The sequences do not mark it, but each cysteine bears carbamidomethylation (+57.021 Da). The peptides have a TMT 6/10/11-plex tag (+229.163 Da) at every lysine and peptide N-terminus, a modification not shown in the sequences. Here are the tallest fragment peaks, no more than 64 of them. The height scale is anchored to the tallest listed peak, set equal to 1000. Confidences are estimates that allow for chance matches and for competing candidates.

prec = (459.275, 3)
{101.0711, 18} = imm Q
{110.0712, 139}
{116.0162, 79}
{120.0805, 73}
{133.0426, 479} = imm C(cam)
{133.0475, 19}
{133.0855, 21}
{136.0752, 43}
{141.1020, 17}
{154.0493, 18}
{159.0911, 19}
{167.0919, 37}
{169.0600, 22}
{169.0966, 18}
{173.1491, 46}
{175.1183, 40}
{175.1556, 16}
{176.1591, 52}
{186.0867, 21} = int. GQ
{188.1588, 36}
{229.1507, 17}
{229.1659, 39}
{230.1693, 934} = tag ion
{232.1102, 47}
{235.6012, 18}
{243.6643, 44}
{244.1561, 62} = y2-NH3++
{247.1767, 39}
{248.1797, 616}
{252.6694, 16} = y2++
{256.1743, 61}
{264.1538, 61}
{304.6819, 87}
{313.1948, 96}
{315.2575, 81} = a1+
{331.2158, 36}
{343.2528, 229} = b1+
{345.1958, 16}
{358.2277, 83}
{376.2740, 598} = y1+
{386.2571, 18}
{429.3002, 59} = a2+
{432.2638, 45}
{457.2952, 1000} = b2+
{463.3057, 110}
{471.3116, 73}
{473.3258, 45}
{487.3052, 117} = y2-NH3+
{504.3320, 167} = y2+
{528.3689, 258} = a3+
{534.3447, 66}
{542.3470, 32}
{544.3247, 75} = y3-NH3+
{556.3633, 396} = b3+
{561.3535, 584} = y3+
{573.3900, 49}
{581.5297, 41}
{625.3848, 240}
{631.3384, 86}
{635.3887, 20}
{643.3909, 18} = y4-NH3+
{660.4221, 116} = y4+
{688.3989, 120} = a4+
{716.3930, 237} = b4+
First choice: INVCVGQK
Confidence in the match: almost certain, 99%
Other candidates: none found
Modified residues: only the fixed ones; Matched intensity: 67%; Bond coverage: 7 of 7; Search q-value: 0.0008; Organism: Mus musculus; Order not shown by the fragments: none

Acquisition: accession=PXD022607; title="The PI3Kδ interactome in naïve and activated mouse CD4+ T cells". This one is from Mus musculus. Experimental condition: material: CD4+ T cell blasts; extract: streptavidin affinity purification; mixed: p110δ-AviTag vs control pull-down, unstimulated vs TCR-stimulated. Digested with trypsin. Fragmentation: HCD; instrument: Q Exactive Plus.